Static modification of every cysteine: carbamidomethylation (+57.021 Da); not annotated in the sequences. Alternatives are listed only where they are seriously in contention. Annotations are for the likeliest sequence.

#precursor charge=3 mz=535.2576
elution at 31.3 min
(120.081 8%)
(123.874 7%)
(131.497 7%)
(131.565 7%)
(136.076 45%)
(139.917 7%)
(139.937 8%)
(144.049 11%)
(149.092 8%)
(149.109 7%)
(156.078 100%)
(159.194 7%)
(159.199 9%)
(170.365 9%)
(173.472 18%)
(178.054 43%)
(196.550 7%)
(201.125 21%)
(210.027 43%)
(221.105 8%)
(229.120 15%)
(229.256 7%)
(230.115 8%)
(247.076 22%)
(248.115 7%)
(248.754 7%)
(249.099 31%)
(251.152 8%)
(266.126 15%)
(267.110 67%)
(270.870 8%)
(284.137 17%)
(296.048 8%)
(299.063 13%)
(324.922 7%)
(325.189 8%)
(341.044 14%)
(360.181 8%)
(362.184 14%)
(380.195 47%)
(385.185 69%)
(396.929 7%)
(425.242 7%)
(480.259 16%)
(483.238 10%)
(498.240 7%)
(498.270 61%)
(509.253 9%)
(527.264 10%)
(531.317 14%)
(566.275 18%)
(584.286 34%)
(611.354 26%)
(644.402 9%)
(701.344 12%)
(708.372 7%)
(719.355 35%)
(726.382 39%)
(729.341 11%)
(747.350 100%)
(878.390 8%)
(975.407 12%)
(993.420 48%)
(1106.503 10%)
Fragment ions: 120.08 is F immonium | 136.08 is Y immonium | 156.08 is y1+ | 201.13 is internal DL-CO | 229.12 is internal DL | 230.12 is internal TQ | 247.08 is internal MD | 249.10 is b2-H2O+ | 251.15 is internal HL | 266.13 is y2-H2O+ | 267.11 is b2+ | 284.14 is y2+ | 362.18 is b3-H2O+ | 380.20 is b3+ | 385.19 is y3+ | 480.26 is y4-H2O+ | 498.27 is y4+ | 509.25 is b4-H2O+ | 527.26 is b4+ | 566.28 is b5-H2O+ | 584.29 is b5+ | 611.35 is y5+ | 708.37 is y6-H2O+ | 719.36 is a6+ | 726.38 is y6+ | 729.34 is b6-H2O+ | 747.35 is b6+ | 878.39 is b7+ | 975.41 is b8-H2O+ | 993.42 is b8+ | 1106.50 is b9+
Best hit: EHLFGYMDLLTQH [99%]
Modified residues: none
Theoretical neutral mass: 1602.7501 Da
Measured neutral mass: 1602.751 Da
Termini: one end was not made by the enzyme
Order not fixed by the main ion series: E1-H2

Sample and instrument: Sample organism: Candidatus Kuenenia stuttgartensis. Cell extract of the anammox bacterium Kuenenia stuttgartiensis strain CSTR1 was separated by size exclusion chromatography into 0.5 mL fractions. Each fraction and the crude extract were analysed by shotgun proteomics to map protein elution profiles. Recorded for this sample: run type: fraction series; strain: CSTR1; material: cell extract; extract: size exclusion fraction F18 (0.5 mL); fraction: F18. Enzyme: trypsin. Peptides were fragmented with HCD and the spectra were recorded on Orbitrap Fusion.